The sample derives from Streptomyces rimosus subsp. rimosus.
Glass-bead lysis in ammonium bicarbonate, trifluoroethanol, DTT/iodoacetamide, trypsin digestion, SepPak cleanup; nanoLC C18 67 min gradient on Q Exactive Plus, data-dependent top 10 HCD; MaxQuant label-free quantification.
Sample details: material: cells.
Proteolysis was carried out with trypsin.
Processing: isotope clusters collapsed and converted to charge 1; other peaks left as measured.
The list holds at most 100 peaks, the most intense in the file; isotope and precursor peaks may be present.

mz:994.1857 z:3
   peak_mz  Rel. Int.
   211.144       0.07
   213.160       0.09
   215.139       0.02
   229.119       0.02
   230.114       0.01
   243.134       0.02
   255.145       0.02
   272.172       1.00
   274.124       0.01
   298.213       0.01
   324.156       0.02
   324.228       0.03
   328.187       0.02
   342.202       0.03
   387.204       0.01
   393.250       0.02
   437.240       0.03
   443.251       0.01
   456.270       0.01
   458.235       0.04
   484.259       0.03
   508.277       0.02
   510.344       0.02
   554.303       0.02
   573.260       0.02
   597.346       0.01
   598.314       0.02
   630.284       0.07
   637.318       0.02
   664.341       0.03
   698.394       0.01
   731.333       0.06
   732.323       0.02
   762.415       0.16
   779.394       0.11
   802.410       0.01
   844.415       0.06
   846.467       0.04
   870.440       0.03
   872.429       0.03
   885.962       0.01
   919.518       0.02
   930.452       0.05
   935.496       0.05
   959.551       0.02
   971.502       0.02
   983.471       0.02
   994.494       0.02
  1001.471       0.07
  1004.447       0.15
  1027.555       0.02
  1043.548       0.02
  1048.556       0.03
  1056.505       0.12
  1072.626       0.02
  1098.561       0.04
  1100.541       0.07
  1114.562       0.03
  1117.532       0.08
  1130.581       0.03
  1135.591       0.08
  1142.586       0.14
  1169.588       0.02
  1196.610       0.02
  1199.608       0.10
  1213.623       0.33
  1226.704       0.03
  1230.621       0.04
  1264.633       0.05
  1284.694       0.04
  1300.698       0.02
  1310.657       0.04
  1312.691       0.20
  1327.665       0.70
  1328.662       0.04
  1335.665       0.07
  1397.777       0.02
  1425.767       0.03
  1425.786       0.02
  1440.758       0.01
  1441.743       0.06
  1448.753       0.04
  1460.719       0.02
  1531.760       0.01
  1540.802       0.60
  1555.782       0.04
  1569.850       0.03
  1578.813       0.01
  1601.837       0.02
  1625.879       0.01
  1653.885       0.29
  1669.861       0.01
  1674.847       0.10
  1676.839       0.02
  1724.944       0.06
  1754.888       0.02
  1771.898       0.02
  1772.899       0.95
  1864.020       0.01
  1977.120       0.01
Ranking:
1. VIETYRPPADAVLDIPLLC(+57.02)LTGDADPR 0.99
Formula: C132H214N34O42S
Theoretical neutral mass: 2979.5376 Da
Precursor mass error: -0.8 ppm
Share of listed intensity explained: 63%
Bonds covered: 21 of 26
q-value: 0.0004
Taxon: Streptomyces rimosus
What each peak is: [(211.144, "IP internal"), (213.160, "b2+"), (215.139, "LT internal"), (229.119, "LD internal"), (243.134, "IE internal"), (255.145, "y2-NH3+"), (272.172, "y2+"), (274.124, "LC(+57.02) internal"), (324.228, "IPL internal"), (328.187, "VLD internal"), (342.202, "b3+"), (387.204, "y3+"), (443.251, "b4+"), (458.235, "y4+"), (484.259, "PLLC(+57.02) internal"), (573.260, "y5+"), (597.346, "PLLC(+57.02)L internal"), (598.314, "b11-H2O++"), (630.284, "y6+"), (664.341, "y12++"), (698.394, "PLLC(+57.02)LT internal"), (731.333, "y7+"), (762.415, "b6+"), (844.415, "y8+"), (1004.447, "y9+"), (1027.555, "b9+"), (1117.532, "y10+"), (1142.586, "b10+"), (1196.610, "b11-NH3+"), (1213.623, "b11+"), (1230.621, "y11+"), (1284.694, "a12+"), (1310.657, "y12-NH3+"), (1312.691, "b12+"), (1327.665, "y12+"), (1328.662, "y12+ 13C"), (1397.777, "a13+"), (1425.767, "b13+"), (1440.758, "y13+"), (1540.802, "b14+"), (1555.782, "y14+"), (1653.885, "b15+"), (1864.020, "b17+"), (1977.120, "b18+")]